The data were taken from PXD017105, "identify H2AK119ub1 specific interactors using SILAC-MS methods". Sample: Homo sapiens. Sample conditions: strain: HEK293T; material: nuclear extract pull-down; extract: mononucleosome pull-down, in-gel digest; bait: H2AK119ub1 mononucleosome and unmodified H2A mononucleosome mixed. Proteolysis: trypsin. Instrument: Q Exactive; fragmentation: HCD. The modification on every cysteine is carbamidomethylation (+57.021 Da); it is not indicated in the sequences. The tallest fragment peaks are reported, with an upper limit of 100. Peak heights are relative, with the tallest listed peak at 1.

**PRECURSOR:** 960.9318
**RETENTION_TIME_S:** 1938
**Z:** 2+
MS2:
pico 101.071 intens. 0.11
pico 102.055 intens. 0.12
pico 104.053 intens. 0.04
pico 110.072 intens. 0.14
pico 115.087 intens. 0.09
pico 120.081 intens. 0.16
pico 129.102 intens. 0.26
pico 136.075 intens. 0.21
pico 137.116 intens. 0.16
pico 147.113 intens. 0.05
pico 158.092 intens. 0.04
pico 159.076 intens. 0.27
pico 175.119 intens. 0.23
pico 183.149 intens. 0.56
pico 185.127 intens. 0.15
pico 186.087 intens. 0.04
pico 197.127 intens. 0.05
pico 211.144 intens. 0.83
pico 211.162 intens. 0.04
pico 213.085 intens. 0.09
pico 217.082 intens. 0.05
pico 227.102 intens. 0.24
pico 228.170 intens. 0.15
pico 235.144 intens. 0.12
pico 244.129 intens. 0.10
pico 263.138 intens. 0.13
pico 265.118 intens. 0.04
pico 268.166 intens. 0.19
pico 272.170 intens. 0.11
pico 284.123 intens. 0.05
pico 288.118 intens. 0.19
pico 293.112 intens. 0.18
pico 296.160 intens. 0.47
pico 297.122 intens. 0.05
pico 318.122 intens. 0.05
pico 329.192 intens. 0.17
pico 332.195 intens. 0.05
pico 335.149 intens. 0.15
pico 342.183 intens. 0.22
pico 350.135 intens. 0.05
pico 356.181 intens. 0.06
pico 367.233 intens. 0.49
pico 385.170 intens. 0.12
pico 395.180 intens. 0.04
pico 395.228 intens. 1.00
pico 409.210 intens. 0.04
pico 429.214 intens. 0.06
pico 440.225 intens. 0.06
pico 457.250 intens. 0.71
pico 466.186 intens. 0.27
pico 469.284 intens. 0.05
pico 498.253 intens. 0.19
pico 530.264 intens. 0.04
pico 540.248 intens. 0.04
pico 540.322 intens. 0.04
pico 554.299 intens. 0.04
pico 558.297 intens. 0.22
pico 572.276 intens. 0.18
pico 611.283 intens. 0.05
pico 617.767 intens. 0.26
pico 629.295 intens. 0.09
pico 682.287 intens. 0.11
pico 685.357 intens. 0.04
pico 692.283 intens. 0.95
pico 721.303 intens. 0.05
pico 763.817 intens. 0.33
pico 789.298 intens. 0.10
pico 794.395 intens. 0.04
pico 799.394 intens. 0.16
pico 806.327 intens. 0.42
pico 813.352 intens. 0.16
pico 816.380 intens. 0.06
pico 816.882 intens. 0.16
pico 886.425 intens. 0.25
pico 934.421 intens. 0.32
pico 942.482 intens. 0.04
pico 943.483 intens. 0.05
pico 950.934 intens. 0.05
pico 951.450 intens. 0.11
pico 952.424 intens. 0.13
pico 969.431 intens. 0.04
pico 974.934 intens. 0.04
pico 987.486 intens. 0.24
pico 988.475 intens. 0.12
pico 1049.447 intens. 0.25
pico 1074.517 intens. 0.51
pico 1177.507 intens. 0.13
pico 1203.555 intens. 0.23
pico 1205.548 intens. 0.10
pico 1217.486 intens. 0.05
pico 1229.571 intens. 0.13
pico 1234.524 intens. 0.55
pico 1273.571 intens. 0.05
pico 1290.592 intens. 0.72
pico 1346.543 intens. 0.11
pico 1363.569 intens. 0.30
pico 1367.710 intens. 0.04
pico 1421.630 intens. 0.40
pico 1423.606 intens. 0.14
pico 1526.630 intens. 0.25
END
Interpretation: [Gln->pyro-Glu]-QAIVYEGQDKNPEMCR
Assignment confidence: very strong
Formula: C80H125N23O28S2; Calculated monoisotopic mass: 1919.8506 Da; Bonds covered: 12 of 15; Order not fixed by the main ion series: Q1-I3, P12-E13
Annotation: 101.071 [imm. Q], 102.055 [imm. E], 104.053 [imm. M], 136.075 [imm. Y], 158.092 [y1-NH3], 175.119 [y1], 185.127 [int. AI], 186.087 [int. GQ], 227.102 [int. PE], 235.144 [int. VY-CO], 244.129 [int. DK], 263.138 [int. VY], 265.118 [int. YE-CO], 268.166 [a3], 293.112 [int. YE], 296.160 [b3], 318.122 [y2-NH3], 335.149 [y2], 350.135 [int. YEG], 367.233 [a4], 395.228 [b4], 466.186 [y3], 617.767 [y10 2+], 682.287 [y11 2+], 692.283 [y5], 763.817 [y12 2+], 789.298 [y6-NH3], 806.327 [y6], 813.352 [y13 2+], 934.421 [y7], 952.424 [parent-NH3 2+], 969.431 [b9-H2O], 1049.447 [y8], 1177.507 [y9], 1229.571 [b11], 1234.524 [y10], 1346.543 [y11-NH3], 1363.569 [y11], 1526.630 [y12]